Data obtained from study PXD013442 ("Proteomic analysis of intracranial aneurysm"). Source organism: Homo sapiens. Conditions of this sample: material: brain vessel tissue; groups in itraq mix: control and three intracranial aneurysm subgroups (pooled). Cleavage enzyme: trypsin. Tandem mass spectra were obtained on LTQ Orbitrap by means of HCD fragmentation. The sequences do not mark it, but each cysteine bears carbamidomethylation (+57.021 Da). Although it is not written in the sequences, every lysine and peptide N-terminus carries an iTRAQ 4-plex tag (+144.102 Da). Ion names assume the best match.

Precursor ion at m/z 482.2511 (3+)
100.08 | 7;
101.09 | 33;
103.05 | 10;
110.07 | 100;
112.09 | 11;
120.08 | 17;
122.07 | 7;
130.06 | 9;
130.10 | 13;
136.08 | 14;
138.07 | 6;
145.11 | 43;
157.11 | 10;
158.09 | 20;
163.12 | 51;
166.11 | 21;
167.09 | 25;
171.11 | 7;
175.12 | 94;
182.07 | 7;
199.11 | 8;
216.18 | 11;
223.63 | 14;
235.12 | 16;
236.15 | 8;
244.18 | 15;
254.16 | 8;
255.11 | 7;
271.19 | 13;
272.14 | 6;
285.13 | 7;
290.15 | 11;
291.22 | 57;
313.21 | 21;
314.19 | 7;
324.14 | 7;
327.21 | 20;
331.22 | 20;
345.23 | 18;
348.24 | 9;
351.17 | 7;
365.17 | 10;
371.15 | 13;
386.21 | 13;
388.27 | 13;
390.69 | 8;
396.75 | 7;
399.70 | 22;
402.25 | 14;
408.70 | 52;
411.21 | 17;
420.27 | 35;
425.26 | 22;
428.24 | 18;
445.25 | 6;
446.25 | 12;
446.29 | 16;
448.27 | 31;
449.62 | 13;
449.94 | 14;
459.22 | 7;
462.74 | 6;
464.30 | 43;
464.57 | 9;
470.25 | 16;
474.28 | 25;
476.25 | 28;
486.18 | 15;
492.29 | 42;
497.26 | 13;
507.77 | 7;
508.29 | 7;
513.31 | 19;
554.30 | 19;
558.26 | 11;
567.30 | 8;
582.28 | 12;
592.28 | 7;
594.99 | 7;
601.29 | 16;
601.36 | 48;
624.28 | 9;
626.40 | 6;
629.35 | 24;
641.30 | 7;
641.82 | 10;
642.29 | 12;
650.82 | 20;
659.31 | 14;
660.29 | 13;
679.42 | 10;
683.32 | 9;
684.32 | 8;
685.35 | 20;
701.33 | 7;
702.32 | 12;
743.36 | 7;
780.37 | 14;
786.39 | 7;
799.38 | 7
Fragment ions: y1 +R = 175.12, y2 +R = 331.22, y2^2 = 166.11, y3 +D = 446.25, y3^2 = 223.63, y7^2 = 408.70, y10^2 +TFH = 601.29, b1 +V = 244.18, b2 +T = 345.23, b3 +F = 492.29, b4 +H = 629.35, y1-H2O = 157.11, y1-NH3 = 158.09, y2-H2O = 313.21, y2-NH3 = 314.19, y3-H2O = 428.24, y4-H2O^2 = 272.14, y6-H2O = 701.33, y6-NH3 = 702.32, y6-H2O^2 = 351.17, y7-NH3 = 799.38, y7-H2O^2 = 399.70, y10-H2O^2 = 592.28, b2-H2O = 327.21, b3-H2O = 474.28, a1 = 216.18, a3 = 464.30, a4 = 601.36, parent-H2O^3 = 476.25, internal PT-CO = 171.11, internal PT = 199.11, internal HP = 235.12, internal FH = 285.13, internal PTGD = 371.15, internal PTGDD = 486.18, internal PTGDDR = 642.29, imm. H = 110.07, imm. R-NH3 = 112.09, imm. F = 120.08, tag ion = 145.11
Rank 1: VTFHPTGDDRR - 0.99
Modified residues: only the fixed ones; Elemental formula: C59[13C]3H97N20[15N]O19; Share of listed intensity explained: 52%; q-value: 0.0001; Measured neutral mass: 1443.731 Da; Residues whose order the peaks leave open: P5-D8